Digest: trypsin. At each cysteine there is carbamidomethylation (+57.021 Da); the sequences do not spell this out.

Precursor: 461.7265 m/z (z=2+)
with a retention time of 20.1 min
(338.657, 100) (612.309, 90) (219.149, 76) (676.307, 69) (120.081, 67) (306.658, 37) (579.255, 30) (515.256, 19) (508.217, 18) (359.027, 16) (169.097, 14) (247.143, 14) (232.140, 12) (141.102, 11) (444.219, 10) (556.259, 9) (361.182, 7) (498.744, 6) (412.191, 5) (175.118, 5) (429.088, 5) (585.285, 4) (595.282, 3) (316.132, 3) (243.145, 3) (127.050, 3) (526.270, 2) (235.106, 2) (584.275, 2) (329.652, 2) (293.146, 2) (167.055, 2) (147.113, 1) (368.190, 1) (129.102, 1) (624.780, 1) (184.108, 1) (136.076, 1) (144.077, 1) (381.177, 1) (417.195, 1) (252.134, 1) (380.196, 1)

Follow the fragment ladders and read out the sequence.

The precursor ion (m/z 461.7265, charge 2+) has a neutral mass of 921.438 Da.

y ions, from the C-terminus, starting at water plus a proton (19.018):
y1 175.118: +156.100 = R
y2 232.140: +57.022 = G
y3 361.182: +129.042 = E
y4 508.217: +147.035 = M(+15.99)
y5 579.255: +71.038 = A
y6 676.307: +97.052 = P
Interval from the last y ion to the full peptide (MH+): 246.14 = a gap that fits F + V (order open)

Combined: <gap 246.14>PAM[Oxidation]EGR. These steps give only the mass of each gap.

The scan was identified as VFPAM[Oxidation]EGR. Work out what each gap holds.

Gap 246.14 -> VF (246.137)
The whole peptide comes to 921.438 Da, against 921.438 measured.

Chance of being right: 0.99
What each peak is: 120.081 (immonium F); 141.102 (internal-PA-CO); 169.097 (internal-PA); 175.118 (y1); 219.149 (a2); 232.140 (y2); 247.143 (b2); 306.658 (y6-CH4SO++); 316.132 (internal-PAM[Oxidation]); 329.652 (y6-H2O++); 338.657 (y6++); 361.182 (y3); 412.191 (y7++); 444.219 (y4-CH4SO); 508.217 (y4); 515.256 (y5-CH4SO); 579.255 (y5); 612.309 (y6-CH4SO); 676.307 (y6)